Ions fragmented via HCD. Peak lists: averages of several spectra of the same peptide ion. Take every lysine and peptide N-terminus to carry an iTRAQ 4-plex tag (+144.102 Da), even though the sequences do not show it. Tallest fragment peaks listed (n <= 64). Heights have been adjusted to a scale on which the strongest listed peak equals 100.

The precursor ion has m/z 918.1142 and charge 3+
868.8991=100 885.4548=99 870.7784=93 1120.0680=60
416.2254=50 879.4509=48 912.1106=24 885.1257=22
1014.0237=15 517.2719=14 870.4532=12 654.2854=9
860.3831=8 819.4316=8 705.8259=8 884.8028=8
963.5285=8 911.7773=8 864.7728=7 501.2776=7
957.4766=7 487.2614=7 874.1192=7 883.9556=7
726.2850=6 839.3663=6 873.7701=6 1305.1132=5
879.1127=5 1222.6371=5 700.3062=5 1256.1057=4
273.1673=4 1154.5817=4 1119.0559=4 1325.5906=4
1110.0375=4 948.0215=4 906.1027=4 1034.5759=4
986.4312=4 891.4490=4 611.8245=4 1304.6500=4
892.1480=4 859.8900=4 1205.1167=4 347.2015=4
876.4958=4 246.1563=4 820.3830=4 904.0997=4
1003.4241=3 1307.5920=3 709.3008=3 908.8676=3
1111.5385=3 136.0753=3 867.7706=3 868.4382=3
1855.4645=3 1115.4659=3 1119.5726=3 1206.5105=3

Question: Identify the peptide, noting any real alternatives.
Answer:
- TTS(ph)PDLFESQSLTSASSKPSSAR (98%)

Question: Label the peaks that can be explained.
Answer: 517.2719 (y5), 876.4958 (y7), 963.5285 (y8), 1034.5759 (y9), 1222.6371 (y11), 611.8245 (y11^2+), 819.4316 (y15^2+), 883.9556 (y16^2+), 957.4766 (y17^2+), 1014.0237 (y18^2+), 1120.0680 (y20^2+), 246.1563 (b1), 347.2015 (b2), 726.2850 (b5), 839.3663 (b6), 986.4312 (b7), 1115.4659 (b8), 1111.5385 (y20-17^2+), 1154.5817 (y21-98^2+), 416.2254 (b3-98), 1110.0375 (b18-17^2+), 1205.1167 (b21-98^2+), 885.4548 (parent-98^3+), 912.1106 (parent-18^3+)

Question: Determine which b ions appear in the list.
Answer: b1, b2, b5, b6, b7 and b8.

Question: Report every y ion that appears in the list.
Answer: y5, y7, y8, y9, y11, y15, y16, y17, y18 and y20.

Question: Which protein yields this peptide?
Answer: Epsin-2 (Epn2, Q8CHU3), residues 441 to 463.